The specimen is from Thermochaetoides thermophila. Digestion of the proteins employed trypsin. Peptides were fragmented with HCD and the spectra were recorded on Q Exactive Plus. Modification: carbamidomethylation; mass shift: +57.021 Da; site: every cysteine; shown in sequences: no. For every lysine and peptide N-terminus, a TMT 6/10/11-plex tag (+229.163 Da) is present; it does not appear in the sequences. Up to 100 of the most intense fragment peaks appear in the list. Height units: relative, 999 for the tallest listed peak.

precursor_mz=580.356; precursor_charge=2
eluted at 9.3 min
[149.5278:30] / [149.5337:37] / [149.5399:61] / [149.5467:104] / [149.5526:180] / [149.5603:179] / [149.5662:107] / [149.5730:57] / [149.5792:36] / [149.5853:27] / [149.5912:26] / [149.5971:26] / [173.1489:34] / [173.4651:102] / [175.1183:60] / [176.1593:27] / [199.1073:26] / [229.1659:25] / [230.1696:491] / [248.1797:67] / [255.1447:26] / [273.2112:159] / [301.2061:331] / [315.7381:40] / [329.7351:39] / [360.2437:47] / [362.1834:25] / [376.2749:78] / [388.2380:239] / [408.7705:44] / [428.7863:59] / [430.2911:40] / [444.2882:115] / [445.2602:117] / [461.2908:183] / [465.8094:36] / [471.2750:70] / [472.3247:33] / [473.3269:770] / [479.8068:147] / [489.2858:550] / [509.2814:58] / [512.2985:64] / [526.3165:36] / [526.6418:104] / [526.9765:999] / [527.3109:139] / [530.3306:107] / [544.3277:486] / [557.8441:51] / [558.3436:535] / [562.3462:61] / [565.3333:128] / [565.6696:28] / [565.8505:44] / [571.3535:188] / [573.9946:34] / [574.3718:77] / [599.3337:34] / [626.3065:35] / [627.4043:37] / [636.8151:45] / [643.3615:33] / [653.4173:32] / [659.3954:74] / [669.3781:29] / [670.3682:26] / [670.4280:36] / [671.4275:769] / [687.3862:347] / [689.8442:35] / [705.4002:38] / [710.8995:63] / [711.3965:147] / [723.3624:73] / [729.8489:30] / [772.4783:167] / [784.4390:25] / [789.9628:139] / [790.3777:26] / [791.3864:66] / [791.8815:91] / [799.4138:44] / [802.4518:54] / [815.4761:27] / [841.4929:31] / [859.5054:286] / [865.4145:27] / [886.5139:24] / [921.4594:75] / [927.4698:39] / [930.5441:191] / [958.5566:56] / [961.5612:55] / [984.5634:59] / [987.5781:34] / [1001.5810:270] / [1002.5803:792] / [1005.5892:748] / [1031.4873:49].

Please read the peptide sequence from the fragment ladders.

Precursor record: m/z 580.356 | charge 2+ | neutral mass 1158.697 Da.

y series, read from the C-terminus, starting from water plus a proton (19.018):
y1 376.2749: +357.2571 = K(+229.16)
y2 473.3269: +97.0520 = P
y3 574.3718: +101.0449 = T
y4 671.4275: +97.0557 = P
y5 772.4783: +101.0508 = T
y6 859.5054: +87.0271 = S
MH+ - last y ion: 300.20 = A with the terminal +229.16

From a start of one proton (1.007), the b ions read from the N-terminal end:
b1 301.2061: +300.1988 = A with the terminal +229.16
b2 388.2380: +87.0319 = S
b3 489.2858: +101.0478 = T
b5 687.3862: +198.1004 = a gap consistent with P + T
b6 784.4390: +97.0528 = P
Last b ion to MH+ minus water: 357.26 = K(+229.16)

ASTPTPK, calculated mass 1158.701 Da, is the peptide that was matched.

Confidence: 0.99
Explained peaks: whole tag (230.1696), a1 (273.2112), b1 (301.2061), a2 (360.2437), y1 (376.2749), b2 (388.2380), a3 (461.2908), b3-H2O (471.2750), y2 (473.3269), b3 (489.2858), precursor-H2O++ (571.3535), y3 (574.3718), y4-H2O (653.4173), a5 (659.3954), b5-H2O (669.3781), y4 (671.4275), b5 (687.3862), y5 (772.4783), b6 (784.4390), y6-H2O (841.4929), y6 (859.5054)